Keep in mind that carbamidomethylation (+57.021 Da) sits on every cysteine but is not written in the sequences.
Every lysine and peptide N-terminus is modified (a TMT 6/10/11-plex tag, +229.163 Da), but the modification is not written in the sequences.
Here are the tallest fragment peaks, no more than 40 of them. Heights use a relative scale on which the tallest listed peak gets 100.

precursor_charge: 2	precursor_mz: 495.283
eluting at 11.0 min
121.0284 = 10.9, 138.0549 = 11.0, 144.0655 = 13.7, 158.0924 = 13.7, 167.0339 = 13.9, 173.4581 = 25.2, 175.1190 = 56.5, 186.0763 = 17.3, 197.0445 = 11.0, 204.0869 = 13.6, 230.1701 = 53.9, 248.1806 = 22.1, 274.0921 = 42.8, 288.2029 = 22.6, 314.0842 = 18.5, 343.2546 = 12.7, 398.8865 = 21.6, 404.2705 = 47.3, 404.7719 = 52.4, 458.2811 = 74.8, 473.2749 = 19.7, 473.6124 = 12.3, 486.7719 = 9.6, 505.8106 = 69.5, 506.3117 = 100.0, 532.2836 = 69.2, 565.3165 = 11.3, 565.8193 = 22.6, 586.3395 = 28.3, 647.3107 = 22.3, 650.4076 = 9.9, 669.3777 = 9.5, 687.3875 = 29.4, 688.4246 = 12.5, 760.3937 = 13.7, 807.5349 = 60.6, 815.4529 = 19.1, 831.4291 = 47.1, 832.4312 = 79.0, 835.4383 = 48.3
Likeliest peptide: LDAGTQR - firm
Modifications: only the fixed ones
Calculated mass: 988.5504 Da
Bond coverage: 5 of 6
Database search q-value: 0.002
From protein: Proto-oncogene tyrosine-protein kinase ROS (ROS1, P08922)
Position in protein: 239-245
Taxon: Homo sapiens
Measured neutral mass: 988.551 Da
Order taken from the database: A3-G4
Ion assignments:
175.1190  y1 +R
532.2836  y5
647.3107  y6 +D
343.2546  b1 +L
458.2811  b2 +D
586.3395  b4 +AG
687.3875  b5 +T
815.4529  b6 +Q
158.0924  y1-NH3
669.3777  b5-H2O
486.7719  prec-NH3 2+
230.1701  whole tag

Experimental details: The sample was taken from Homo sapiens. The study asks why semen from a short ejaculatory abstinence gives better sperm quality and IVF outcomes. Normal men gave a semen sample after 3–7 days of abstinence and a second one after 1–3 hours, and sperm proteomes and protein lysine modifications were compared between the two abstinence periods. Sample details: material: sperm from semen; clinical group: normal. Enzyme: trypsin. Spectra were recorded on Orbitrap Fusion using HCD fragmentation.